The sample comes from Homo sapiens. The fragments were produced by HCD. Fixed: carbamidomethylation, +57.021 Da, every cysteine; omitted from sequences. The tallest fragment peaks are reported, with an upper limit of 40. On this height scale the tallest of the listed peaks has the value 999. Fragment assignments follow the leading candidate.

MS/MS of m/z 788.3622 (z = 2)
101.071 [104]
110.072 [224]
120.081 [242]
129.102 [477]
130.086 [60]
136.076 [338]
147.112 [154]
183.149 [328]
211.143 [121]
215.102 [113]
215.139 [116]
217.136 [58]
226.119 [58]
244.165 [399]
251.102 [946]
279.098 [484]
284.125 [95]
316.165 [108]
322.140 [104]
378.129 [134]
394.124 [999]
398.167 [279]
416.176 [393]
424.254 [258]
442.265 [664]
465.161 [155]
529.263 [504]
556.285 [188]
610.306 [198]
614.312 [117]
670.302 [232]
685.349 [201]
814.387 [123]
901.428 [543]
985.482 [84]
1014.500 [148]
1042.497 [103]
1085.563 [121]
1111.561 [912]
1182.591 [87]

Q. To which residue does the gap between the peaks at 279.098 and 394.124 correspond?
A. Measured gap 115.026 versus residue mass 115.027: a match to aspartate (D).

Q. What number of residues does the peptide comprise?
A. Its length is 15 residues.

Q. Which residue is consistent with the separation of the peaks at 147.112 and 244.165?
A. The match is proline (P): gap 97.053, residue mass 97.053.

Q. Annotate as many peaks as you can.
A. y1 +K 147.112, y2 +P 244.165, y4 +PT 442.265, y6 +GD 614.312, y7 +A 685.349, y8 +E 814.387, y9 +S 901.428, y10 +I 1014.500, y11 +P 1111.561, y11^2 556.285, y12 +A 1182.591, b2 +DY 279.098, b3 +D 394.124, b4 +A 465.161, y1-H2O 129.102, y1-NH3 130.086, y4-H2O 424.254, a2 251.102, int PI-CO 183.149, int PI 211.143, int DAP 284.125, imm Y 136.076

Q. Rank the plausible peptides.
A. DYDAPISEAGDPTPK
Confidence: 99%

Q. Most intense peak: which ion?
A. m/z 394.124: b3, the first 3 residues (DYD), charge 1+.